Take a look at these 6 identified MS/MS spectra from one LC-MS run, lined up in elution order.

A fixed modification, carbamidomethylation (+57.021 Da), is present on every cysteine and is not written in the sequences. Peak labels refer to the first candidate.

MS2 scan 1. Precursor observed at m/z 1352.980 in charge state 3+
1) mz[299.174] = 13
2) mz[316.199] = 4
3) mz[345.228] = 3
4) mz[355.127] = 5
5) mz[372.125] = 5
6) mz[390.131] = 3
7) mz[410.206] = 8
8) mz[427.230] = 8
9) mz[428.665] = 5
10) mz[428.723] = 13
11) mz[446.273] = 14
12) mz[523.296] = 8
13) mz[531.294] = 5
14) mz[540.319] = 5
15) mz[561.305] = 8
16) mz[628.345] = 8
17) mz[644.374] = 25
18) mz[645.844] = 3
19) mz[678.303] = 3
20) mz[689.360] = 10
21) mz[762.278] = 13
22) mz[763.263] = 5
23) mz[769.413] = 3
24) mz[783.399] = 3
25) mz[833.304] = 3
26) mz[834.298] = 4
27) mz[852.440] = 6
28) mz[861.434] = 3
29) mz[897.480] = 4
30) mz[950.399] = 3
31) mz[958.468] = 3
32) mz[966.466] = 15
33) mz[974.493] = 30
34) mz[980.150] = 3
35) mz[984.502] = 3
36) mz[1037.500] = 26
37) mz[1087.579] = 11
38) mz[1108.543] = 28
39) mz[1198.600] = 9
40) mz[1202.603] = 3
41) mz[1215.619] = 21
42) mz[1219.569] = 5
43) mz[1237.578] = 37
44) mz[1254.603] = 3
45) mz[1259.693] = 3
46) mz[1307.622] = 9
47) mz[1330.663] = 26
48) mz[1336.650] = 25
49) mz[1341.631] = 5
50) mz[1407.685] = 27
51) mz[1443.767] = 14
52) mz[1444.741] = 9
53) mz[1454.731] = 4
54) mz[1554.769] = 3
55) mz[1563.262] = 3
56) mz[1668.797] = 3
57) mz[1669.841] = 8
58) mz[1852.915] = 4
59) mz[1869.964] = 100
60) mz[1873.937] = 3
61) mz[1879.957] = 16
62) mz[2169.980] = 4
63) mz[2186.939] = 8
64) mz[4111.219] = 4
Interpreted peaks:
  345.228 y3
  446.273 y4
  561.305 y5
  689.360 y6
  966.466 y8
  1037.500 y9
  1108.543 y10
  1237.578 y11
  1336.650 y12
  1407.685 y13
  1554.769 y14
  1668.797 y15
  2186.939 y19
  1219.569 y11-H2O
  783.399 b14-H2O++
  1852.915 b16-H2O
  372.125 internal EME-H2O
  390.131 internal EME
Candidate peptides:
1. [Acetyl]-VDALKGTNESLERQMREMEENFAVEAANYQDTIGR (90%)
Modifications: acetylation on the N-terminus; Theoretical neutral mass: 4055.8953 Da; Bond coverage: 13 of 34

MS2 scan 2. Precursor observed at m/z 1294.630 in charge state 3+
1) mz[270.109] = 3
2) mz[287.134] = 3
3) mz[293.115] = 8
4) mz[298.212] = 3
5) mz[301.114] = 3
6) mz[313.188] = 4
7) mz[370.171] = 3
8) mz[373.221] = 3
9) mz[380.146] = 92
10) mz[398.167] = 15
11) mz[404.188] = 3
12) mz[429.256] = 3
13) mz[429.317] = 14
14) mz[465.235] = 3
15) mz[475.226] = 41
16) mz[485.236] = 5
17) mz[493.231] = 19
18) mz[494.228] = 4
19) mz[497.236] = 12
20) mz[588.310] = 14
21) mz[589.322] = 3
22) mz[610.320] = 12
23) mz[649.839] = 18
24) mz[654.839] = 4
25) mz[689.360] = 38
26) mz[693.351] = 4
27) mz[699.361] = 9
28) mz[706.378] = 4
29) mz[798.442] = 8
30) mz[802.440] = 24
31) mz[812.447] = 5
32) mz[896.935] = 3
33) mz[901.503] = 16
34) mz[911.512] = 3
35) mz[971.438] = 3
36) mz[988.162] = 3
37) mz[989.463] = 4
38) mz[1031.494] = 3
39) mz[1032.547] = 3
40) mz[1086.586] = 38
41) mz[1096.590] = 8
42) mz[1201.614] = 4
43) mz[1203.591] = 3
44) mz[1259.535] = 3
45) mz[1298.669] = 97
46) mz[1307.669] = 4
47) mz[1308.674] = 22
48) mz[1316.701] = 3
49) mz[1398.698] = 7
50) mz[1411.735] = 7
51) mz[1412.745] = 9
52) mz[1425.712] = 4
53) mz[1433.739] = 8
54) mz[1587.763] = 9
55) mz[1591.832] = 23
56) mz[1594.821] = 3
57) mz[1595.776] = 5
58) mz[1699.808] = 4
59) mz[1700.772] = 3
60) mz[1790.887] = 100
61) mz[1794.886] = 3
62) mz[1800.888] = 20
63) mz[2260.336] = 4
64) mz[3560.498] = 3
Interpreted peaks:
  475.226 y4
  588.310 y5
  689.360 y6
  802.440 y7
  901.503 y8
  1086.586 y10
  1201.614 y11
  1298.669 y12
  649.839 y12++
  1411.735 y13
  706.378 y13++
  1790.887 y16
  287.134 y2-NH3
  270.109 internal PDG
  293.115 internal YE
  301.114 internal DGQ
  380.146 internal SYE
  398.167 internal PDGQ
  493.231 internal SYEL
  497.236 internal PDGQV
  610.320 internal PDGQVI
  1412.745 y13 13C
Candidate peptides:
1. ALDFEQEM[Oxidation]VRAAASSSPERSYELPDGQVITIGNER (90%)
Modifications: oxidation on M8; Theoretical neutral mass: 3880.8538 Da; Bond coverage: 10 of 34

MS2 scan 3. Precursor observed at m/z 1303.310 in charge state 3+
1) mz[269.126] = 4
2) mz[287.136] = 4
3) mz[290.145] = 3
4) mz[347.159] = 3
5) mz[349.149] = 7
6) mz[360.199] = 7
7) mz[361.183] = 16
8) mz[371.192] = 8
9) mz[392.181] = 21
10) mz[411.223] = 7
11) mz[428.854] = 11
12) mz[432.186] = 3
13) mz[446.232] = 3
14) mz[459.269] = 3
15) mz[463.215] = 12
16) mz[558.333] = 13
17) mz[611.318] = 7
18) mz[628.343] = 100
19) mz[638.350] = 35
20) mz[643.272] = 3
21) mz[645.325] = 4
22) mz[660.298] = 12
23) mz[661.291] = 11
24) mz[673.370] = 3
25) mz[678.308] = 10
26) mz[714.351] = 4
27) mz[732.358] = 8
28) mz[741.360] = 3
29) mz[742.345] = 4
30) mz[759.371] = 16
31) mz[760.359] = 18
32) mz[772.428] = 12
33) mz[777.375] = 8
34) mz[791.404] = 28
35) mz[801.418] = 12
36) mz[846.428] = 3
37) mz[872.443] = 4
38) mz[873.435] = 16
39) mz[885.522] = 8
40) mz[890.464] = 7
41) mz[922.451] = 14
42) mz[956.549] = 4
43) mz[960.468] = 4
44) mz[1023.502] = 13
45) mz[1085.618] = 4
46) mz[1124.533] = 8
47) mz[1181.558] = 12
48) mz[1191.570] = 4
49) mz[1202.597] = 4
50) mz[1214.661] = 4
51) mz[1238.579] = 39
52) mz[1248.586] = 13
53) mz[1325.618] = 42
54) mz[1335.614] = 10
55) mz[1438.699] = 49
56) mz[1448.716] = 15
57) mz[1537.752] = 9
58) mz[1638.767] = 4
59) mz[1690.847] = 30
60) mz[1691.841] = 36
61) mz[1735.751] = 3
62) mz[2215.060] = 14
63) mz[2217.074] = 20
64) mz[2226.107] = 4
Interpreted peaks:
  290.145 y2
  361.183 y3
  628.343 y6
  791.404 y7
  922.451 y8
  1023.502 y9
  1124.533 y10
  1181.558 y11
  1238.579 y12
  1325.618 y13
  1438.699 y14
  1537.752 y15
  611.318 y6-NH3
  349.149 internal YAN
  392.181 internal DLY
  463.215 internal DLYA
Candidate peptides:
1. [Carbamyl]-YNSIMKCDIDIRKDLYANNVLSGGTTMYPGIADR (90%)
Modifications: carbamylation on the N-terminus; Theoretical neutral mass: 3906.8703 Da; Bond coverage: 12 of 33

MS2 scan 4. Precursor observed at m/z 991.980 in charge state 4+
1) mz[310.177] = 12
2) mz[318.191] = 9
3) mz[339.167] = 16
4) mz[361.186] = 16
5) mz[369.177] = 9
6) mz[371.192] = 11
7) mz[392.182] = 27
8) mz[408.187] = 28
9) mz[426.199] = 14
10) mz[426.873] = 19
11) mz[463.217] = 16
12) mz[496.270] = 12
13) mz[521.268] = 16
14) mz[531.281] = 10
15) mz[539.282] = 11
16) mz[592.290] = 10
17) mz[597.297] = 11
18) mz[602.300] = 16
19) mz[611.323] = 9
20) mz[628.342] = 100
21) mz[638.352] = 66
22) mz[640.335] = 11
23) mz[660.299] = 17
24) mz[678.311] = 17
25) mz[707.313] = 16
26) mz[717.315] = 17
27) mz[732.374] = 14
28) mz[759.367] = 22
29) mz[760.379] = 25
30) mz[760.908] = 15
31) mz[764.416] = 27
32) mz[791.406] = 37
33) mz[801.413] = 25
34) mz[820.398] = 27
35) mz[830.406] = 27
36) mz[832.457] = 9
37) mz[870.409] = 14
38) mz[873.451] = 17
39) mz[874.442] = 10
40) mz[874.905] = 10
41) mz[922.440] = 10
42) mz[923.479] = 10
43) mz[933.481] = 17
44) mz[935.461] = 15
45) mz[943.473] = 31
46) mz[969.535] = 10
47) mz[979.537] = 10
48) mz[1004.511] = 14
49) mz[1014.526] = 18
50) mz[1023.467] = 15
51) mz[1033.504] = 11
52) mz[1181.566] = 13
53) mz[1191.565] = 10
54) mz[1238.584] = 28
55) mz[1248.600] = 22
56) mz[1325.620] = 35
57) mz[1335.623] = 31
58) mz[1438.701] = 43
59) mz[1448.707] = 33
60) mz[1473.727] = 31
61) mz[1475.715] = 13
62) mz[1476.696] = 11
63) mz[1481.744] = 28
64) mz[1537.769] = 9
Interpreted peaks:
  361.186 y3
  628.342 y6
  791.406 y7
  922.440 y8
  1181.566 y11
  1238.584 y12
  1325.620 y13
  1438.701 y14
  1537.769 y15
  760.379 y15-H2O++
  392.182 internal DLY
  463.217 internal DLYA
Candidate peptides:
1. [Acetyl]-TFNSIMKCDVDIRKDLYANTVLSGGTTMYPGIADR (90%)
Modifications: acetylation on the N-terminus; Theoretical neutral mass: 3963.9169 Da; Bond coverage: 9 of 34

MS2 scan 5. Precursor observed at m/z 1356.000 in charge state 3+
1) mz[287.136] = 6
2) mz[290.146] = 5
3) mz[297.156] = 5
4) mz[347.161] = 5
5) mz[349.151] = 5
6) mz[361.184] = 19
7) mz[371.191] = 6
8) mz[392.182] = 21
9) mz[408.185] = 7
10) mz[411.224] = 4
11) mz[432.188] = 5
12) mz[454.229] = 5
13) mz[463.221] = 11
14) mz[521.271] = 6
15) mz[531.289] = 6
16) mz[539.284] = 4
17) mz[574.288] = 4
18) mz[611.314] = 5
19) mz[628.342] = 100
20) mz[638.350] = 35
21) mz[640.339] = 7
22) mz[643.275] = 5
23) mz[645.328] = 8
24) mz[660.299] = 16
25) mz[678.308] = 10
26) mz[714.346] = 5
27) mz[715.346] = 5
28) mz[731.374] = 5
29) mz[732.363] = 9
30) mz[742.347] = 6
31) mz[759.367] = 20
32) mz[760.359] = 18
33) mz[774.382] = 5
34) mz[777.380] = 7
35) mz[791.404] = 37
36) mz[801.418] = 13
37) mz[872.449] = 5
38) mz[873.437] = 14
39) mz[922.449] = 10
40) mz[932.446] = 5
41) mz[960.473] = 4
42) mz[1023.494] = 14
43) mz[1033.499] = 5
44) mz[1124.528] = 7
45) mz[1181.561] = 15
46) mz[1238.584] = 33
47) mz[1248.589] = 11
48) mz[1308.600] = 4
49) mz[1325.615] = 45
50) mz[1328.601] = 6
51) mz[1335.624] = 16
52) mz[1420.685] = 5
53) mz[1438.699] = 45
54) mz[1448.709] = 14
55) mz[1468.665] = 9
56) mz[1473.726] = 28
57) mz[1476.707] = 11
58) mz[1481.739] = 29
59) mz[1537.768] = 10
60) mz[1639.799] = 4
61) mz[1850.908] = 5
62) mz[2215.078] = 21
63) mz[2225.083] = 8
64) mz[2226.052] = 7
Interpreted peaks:
  290.146 y2
  361.184 y3
  531.289 y5
  628.342 y6
  791.404 y7
  922.449 y8
  1023.494 y9
  1181.561 y11
  1238.584 y12
  1325.615 y13
  1438.699 y14
  1537.768 y15
  2215.078 y21
  392.182 b3
  611.314 y6-NH3
  774.382 y7-NH3
  1308.600 y13-NH3
  1420.685 y14-H2O
  2225.083 b18-H2O
  2226.052 b18-NH3
  287.136 internal ANT
  349.151 internal FNS
  454.229 internal PGIAD
  463.221 internal DLYA
Candidate peptides:
1. [Acetyl]-TTFNSIMKCDVDIRKDLYANTVLSGGTTMYPGIADR (90%)
Modifications: acetylation on the N-terminus; Theoretical neutral mass: 4064.9646 Da; Bond coverage: 14 of 35

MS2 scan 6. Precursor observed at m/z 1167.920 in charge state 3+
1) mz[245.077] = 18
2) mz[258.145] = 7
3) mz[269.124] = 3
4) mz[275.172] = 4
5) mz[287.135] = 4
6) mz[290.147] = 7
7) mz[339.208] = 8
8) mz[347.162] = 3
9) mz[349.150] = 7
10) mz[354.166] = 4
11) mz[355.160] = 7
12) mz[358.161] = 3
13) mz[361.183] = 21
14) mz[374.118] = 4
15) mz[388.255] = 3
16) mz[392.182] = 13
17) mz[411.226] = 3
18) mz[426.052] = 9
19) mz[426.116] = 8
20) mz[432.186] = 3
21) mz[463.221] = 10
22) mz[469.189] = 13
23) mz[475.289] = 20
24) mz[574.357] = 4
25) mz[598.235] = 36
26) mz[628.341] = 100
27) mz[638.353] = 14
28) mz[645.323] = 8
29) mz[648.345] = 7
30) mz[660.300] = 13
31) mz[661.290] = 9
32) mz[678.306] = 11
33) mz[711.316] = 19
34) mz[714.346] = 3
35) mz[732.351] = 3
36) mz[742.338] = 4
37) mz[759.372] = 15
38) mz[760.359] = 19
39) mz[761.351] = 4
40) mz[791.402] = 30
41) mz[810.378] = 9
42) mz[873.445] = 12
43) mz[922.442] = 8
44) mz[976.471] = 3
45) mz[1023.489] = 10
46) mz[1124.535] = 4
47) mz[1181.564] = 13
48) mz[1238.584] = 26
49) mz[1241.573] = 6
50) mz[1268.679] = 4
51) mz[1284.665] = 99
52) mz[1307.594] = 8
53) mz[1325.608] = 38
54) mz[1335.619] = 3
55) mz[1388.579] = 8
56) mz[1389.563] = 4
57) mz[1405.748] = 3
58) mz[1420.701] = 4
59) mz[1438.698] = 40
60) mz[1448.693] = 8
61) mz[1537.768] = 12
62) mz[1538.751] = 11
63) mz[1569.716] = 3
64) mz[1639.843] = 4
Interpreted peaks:
  290.147 y2
  361.183 y3
  628.341 y6
  791.402 y7
  922.442 y8
  1023.489 y9
  1124.535 y10
  1181.564 y11
  1238.584 y12
  1325.608 y13
  1438.698 y14
  1537.768 y15
  1307.594 y13-H2O
  1420.701 y14-H2O
  258.145 internal LSG
  349.150 internal YAN
  392.182 internal DLY
  463.221 internal DLYA
Candidate peptides:
1. IMKCDIDIRKDLYANNVLSGGTTMYPGIADR selected as M+1 (85%)
2. other (15%)
Modifications: only the fixed ones; Theoretical neutral mass: 3499.7262 Da; Bond coverage: 12 of 30

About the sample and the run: Sample organism: Homo sapiens. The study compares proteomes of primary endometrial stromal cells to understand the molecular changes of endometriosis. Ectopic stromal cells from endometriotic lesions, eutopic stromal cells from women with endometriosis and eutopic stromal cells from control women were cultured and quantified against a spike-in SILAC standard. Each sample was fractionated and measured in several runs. Recorded for this sample: material: eutopic endometrial stromal cells; method: SILAC spike-in standard, Q Exactive LC-MS/MS. Tandem mass spectra were obtained by HCD.